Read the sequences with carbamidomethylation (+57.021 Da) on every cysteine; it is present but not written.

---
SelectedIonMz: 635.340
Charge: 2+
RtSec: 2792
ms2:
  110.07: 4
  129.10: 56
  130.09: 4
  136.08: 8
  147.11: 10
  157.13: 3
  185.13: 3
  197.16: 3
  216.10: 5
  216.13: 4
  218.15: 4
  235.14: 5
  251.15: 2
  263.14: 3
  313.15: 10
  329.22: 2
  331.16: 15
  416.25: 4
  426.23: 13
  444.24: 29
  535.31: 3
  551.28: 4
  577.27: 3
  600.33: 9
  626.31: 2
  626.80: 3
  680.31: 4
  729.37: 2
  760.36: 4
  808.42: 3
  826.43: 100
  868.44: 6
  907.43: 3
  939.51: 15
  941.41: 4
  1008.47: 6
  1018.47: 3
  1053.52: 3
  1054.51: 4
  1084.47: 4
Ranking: {"DSKIPEGPVAEK": 0.90}
Modified residues: none
Formula: C55H92N14O20
Theoretical neutral mass: 1268.6612 Da
Matched intensity: 75%
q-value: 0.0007
Termini: one end was not made by the enzyme
Matched peaks:
- 826.43: y8
- 129.10: y1-H2O
- 444.24: b4
- 939.51: y9
- 331.16: b3
- 426.23: b4-H2O
- 313.15: b3-H2O
- 147.11: y1
- 600.33: y6
- 130.09: y1-NH3
- 216.13: internal SK
- 416.25: a4
- 551.28: internal PEGPVA
- 808.42: y8-H2O
- 329.22: internal SKI
- 729.37: y7

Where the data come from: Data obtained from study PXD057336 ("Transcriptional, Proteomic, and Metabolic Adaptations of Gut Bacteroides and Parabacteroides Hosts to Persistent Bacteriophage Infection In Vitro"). The proteins underwent trypsin digestion. Instrument: Orbitrap Exploris 480, HCD.